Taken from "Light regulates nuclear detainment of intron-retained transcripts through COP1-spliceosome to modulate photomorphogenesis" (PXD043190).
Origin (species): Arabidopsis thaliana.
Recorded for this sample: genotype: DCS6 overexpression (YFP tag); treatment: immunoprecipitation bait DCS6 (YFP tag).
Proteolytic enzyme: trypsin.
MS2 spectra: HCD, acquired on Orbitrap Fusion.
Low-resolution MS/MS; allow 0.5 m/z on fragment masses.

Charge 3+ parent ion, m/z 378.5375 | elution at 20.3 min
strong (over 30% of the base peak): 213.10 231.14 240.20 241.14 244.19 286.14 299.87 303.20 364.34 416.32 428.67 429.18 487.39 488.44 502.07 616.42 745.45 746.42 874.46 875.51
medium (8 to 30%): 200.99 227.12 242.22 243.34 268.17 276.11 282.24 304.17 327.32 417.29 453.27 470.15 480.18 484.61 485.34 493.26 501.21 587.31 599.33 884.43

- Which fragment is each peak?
  244.19,y4 2+
303.20,y2
416.32,y3
417.29,y3 isotope
480.18,b8 2+
487.39,y4
488.44,y4 isotope
493.26,y8-NH3 2+ or y8-H2O 2+
502.07,y8 2+
599.33,y5-NH3
616.42,y5
745.45,y6
746.42,y6 isotope
874.46,y7
875.51,y7 isotope

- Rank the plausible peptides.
  MKEEEALKR, very high

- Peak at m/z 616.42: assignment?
  The peak at m/z 616.42 comes from y5, that is, the last 5 residues (EALKR), charge 1+.

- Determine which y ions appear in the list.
  y2, y3, y4, y5, y6, y7 and y8.

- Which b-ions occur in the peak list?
  b8.